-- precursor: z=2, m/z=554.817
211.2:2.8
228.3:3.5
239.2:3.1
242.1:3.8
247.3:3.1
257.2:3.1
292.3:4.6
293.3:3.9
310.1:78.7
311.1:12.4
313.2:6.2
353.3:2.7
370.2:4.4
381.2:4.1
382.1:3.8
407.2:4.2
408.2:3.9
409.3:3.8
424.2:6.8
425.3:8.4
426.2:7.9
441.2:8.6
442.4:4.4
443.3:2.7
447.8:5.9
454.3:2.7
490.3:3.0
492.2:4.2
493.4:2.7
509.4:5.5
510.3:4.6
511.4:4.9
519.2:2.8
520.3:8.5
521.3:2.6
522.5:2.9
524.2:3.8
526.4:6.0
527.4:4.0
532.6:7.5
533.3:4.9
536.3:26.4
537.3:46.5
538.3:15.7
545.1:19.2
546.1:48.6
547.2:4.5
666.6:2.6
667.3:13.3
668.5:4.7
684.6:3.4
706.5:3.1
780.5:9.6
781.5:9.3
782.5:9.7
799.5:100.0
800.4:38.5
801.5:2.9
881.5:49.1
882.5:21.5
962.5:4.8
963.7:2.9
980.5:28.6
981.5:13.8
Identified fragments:
310.1,y2
667.3,y5
780.5,y6
881.5,y7
441.2,y7^2+
980.5,y8
228.3,b2
442.4,b4
799.5,b7
292.3,y2-H2O
407.2,y3-H2O
536.3,y4-H2O
211.2,b2-NH3
424.2,b4-H2O
782.5,b7-NH3
425.3,y3 or b4-NH3
537.3,y4-NH3 or b5-H2O
546.1,p-H2O^2+
668.5,y5 isotope
800.4,b7 isotope
882.5,y7 isotope
981.5,y8 isotope
Candidate peptides: {"KVTIIEDYK": "very high"}
Elemental formula: C51H85N11O16 | Calculated mass: 1107.6176 Da | Share of listed intensity explained: 71% | Backbone bonds with an ion: 5 of 8 | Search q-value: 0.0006 | From protein: Phosphoglucomutase (HNR31_001492, A0A7W0BZR6) | Residues: 491-499 | Species: Thermaerobacillus caldiproteolyticus | Measured neutral mass: 1107.619 Da

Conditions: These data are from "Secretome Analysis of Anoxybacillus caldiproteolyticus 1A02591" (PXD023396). The material is from Thermaerobacillus caldiproteolyticus. Sample details: strain: 1A02591; material: culture supernatant (secretome); medium: casein medium (0.3% casein, 0.2% yeast extract, artificial seawater, pH 7.5); time: 12 h growth at 55°C; extract: TCA/acetone precipitated proteins, trypsin digest; genome: JAEILW000000000. The protease used was trypsin. Instrument: LTQ Orbitrap Elite, CID. Fragment tolerance: 0.5 m/z.